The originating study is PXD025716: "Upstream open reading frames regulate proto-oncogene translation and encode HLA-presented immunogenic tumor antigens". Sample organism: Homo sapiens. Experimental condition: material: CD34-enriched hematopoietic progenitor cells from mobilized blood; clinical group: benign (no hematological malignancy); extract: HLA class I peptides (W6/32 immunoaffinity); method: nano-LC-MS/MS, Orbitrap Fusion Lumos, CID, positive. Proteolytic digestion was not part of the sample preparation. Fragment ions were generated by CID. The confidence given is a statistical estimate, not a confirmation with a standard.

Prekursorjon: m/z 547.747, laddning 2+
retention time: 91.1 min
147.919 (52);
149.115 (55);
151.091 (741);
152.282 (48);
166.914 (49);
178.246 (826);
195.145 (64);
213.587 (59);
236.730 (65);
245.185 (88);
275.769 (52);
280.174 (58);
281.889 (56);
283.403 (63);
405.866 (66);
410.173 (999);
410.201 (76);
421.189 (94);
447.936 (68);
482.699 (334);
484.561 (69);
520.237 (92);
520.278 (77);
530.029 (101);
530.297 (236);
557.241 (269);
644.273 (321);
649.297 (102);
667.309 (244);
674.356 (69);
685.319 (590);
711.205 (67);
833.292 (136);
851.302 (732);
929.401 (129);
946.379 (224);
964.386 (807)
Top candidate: TYSVSFPM(+15.99)F, confident
Chemical formula: C52H71N9O15S; Theoretical neutral mass: 1093.4790 Da; Bonds covered: 4 of 8; Protein match: Glutathione peroxidase 7 (GPX7, Q96SL4); Location: 107-115; Measured neutral mass: 1093.479 Da; Order not shown by the fragments: T1-V4, P7-M8
Assignments: y3 at 410.173; b5-18 at 520.237; y4 at 557.241; y5 at 644.273; b6-18 at 667.309; b6 at 685.319; b8 at 929.401